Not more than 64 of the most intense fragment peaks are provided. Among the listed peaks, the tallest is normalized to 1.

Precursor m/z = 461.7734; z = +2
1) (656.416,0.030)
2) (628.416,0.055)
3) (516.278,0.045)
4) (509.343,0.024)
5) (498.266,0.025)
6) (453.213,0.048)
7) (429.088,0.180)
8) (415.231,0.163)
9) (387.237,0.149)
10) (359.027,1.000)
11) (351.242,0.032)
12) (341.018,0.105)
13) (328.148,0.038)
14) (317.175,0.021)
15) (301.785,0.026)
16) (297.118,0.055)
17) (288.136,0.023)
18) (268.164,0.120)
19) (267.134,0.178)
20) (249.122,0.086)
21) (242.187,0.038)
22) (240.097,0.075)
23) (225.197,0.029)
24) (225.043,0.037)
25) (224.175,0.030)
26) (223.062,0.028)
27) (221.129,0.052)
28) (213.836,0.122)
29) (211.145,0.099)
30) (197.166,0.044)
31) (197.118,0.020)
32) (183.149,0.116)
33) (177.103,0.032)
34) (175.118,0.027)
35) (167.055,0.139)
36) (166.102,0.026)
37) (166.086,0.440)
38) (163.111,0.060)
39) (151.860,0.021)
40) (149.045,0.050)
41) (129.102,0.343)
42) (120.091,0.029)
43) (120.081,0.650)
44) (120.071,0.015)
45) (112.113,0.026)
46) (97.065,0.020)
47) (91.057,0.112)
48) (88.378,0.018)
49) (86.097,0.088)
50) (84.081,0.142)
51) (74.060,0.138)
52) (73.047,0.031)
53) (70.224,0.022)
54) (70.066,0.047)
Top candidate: KLPLGFTF
Certainty: good, 95%
Mods: none
Theoretical neutral mass: 921.5324 Da
Intensity explained: 42%
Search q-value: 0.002
Specificity: one end was not made by the enzyme
Residues the ladder does not order: K1-L2, P3-G5
Explained peaks: 120.08 is imm F | 166.09 is y1 | 267.13 is y2 | 415.23 is internal PLGF | 84.08 is imm K-17 | 74.06 is imm T | 268.16 is internal PLG | 86.10 is imm L/I | 249.12 is y2-18 | 628.42 is a6 | 453.21 is y4-18 | 70.07 is imm P | 516.28 is internal PLGFT | 242.19 is b2 | 224.18 is b2-18 | 656.42 is b6 | 509.34 is b5

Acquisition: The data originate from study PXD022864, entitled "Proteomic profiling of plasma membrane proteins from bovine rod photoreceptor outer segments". The study covers Bos taurus and Mus musculus. Conditions of this sample: material: retina serial section; section number: 3. Enzyme: trypsin. Mass spectrometer: Q Exactive HF. Fragmentation method: HCD.